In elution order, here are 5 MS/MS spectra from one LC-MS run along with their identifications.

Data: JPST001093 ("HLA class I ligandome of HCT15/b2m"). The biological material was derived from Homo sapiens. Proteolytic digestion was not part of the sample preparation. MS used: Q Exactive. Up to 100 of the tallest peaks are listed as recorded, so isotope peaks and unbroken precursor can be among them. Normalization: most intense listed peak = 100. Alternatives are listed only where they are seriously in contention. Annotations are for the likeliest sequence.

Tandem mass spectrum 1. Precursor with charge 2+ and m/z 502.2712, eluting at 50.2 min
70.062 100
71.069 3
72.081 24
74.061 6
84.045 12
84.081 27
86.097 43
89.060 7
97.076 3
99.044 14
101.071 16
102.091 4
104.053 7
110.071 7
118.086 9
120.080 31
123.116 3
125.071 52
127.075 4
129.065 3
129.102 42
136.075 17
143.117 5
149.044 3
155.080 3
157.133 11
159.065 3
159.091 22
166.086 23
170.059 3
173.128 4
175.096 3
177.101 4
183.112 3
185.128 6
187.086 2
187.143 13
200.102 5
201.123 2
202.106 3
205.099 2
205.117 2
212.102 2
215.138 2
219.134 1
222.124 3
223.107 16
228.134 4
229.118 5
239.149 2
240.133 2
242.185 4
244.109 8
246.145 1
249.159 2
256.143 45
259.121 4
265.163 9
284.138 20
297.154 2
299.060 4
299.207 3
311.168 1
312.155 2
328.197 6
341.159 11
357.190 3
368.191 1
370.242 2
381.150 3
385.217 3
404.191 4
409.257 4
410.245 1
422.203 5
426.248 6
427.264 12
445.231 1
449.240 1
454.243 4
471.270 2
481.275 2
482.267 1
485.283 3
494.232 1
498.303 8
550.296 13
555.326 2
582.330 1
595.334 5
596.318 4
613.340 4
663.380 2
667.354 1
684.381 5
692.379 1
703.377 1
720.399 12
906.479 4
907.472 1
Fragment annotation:
166.086  y1 +F
223.107  y2 +G
422.203  y4 +QA
550.296  y5 +K
663.380  y6 +I
720.399  y7 +G
906.479  y8 +W
284.138  b2 +PW
341.159  b3 +G
454.243  b4 +I
404.191  y4-H2O
703.377  y7-NH3
445.231  y8-NH3++
692.379  b6-H2O
256.143  a2
426.248  a4
129.065  AG internal
200.102  QA internal
242.185  IK internal
244.109  WG internal
299.207  GIK internal
328.197  KQA internal
357.190  WGI internal
370.242  IKQ internal
385.217  KQAG internal
427.264  GIKQ internal
485.283  WGIK internal
84.045  Q-NH3 immonium
84.081  K-NH3 immonium
86.097  L/I immonium
101.071  Q immonium
120.080  F immonium
159.091  W immonium
Sequences that fit:
1. PWGIKQAGF (almost certain, 99%)

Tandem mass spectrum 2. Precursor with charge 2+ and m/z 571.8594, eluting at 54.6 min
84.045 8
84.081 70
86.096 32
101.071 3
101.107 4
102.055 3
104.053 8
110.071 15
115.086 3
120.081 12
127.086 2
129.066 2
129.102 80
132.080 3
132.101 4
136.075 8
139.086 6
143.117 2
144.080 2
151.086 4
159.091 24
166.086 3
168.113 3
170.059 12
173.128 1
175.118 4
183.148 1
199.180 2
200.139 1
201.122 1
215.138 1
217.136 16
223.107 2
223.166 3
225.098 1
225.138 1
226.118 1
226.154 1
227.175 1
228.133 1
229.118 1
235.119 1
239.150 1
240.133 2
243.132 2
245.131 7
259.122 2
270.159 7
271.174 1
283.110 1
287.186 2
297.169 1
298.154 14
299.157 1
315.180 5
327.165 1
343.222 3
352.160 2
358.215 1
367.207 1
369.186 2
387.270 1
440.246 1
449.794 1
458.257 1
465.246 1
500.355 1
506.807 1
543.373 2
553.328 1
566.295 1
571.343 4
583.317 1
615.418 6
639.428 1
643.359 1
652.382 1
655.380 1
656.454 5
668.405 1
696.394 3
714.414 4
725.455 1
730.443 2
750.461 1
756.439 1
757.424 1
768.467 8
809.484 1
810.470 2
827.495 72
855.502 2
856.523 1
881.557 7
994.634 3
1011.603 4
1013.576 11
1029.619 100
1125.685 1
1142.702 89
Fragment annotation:
132.101  y1 +L
387.270  y3 +VR
500.355  y4 +I
656.454  y5 +R
449.794  y7++ +IE
245.131  b2 +ML
358.215  b3 +I
643.359  b5 +ER
756.439  b6 +I
855.502  b7 +V
1011.603  b8 +R
271.174  y2-NH3
639.428  y5-NH3
768.467  y6-NH3
881.557  y7-NH3
994.634  y8-NH3
217.136  a2
1142.702  precursor
84.045  E-H2O immonium
86.096  L/I immonium
102.055  E immonium
104.053  M immonium
Sequences that fit:
1. MLIERIVRL (highly likely, 90%)

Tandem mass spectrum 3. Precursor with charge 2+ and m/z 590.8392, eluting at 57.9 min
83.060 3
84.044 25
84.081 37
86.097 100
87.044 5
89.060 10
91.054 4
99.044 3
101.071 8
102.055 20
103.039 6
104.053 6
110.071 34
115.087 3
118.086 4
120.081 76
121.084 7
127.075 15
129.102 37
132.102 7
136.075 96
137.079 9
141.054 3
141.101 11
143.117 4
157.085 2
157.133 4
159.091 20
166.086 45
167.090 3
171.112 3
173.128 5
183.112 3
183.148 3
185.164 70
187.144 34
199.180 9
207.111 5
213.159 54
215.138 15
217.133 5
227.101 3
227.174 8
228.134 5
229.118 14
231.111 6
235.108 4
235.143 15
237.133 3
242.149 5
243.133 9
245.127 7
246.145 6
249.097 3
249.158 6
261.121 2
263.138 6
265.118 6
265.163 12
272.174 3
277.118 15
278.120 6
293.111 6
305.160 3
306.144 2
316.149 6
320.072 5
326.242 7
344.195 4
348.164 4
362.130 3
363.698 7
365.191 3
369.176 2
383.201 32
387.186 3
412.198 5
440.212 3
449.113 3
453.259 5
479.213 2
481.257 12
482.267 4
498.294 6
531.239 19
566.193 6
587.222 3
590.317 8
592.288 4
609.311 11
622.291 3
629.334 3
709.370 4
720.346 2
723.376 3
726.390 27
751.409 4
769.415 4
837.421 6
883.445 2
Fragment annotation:
118.086  y1 +V
246.145  y2 +Q
383.201  y3 +H
482.267  y4 +V
629.334  y5 +F
726.390  y6 +P
363.698  y6++
213.159  b2 +VL
326.242  b3 +L
228.134  y2-H2O
229.118  y2-NH3
365.191  y3-H2O
709.370  y6-NH3
837.421  y7-H2O
185.164  a2
344.195  PFV internal
609.311  PFVHQ internal
84.044  E-H2O immonium
86.097  L/I immonium
101.071  Q immonium
102.055  E immonium
110.071  H immonium
120.081  F immonium
121.084  F immonium isotope
Sequences that fit:
1. VLLEPFVHQV (almost certain, 99%)

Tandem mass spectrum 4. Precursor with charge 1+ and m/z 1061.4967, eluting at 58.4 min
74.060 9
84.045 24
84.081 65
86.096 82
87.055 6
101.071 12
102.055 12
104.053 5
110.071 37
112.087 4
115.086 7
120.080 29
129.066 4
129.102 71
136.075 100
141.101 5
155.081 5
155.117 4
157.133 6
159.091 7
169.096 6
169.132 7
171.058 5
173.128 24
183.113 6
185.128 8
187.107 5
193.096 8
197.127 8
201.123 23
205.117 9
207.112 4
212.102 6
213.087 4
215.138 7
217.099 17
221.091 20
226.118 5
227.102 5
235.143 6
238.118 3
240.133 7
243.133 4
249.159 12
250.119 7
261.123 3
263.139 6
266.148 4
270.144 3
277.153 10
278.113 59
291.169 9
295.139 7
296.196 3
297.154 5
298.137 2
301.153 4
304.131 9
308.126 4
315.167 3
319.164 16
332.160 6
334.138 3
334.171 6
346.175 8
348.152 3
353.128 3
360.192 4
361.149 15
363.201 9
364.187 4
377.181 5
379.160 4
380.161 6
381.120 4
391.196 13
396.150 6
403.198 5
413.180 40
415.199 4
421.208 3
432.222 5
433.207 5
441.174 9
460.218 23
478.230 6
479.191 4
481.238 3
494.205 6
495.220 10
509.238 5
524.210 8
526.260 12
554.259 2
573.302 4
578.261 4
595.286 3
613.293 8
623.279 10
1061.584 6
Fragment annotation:
205.117  y2 +SV
308.126  y3 +C
201.123  b2 +TV
364.187  b3 +Y
421.208  b4 +G
478.230  b5 +G
187.107  y2-H2O
403.198  y4-H2O
460.218  b5-H2O
623.279  b6-H2O
74.060  a1
173.128  a2
278.113  YGG internal
304.131  LCS internal
377.181  VYGG internal
380.161  YLC internal
391.196  GGYL internal
441.174  YGGY internal
86.096  L/I immonium
136.075  Y immonium
Sequences that fit:
1. TVYGGYLCSV (almost certain, 98%)

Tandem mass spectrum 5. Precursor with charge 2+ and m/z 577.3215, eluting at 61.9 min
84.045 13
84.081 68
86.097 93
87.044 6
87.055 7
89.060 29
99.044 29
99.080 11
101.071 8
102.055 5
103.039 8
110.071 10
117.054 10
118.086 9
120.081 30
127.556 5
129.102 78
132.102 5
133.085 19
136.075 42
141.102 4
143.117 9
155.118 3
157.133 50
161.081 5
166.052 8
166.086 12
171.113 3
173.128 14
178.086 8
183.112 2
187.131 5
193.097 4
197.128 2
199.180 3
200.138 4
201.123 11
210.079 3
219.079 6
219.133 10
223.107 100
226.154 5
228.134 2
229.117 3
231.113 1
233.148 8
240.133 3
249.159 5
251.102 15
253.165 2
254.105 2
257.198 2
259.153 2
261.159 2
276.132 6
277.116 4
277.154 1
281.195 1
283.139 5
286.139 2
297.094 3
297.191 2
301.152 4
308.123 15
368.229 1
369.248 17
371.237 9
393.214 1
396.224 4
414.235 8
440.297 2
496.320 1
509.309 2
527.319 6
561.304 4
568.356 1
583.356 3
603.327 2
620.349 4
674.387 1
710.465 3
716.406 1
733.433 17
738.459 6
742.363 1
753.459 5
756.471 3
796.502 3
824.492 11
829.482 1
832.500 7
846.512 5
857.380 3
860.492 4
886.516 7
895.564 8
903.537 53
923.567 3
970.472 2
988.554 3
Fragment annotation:
166.086  y1 +F
620.349  y5
733.433  y6 +I
846.512  y7 +I
903.537  y8 +G
251.102  b2 +SY
308.123  b3 +G
860.492  b8
988.554  b9 +Q
276.132  y2-H2O
277.116  y2-NH3
603.327  y5-NH3
716.406  y6-NH3
886.516  y8-NH3
223.107  a2
832.500  a8
440.297  GIIR internal
84.045  Q-NH3 immonium
86.097  L/I immonium
101.071  Q immonium
120.081  F immonium
136.075  Y immonium
Sequences that fit:
1. SYGIIRGLQF (almost certain, 99%)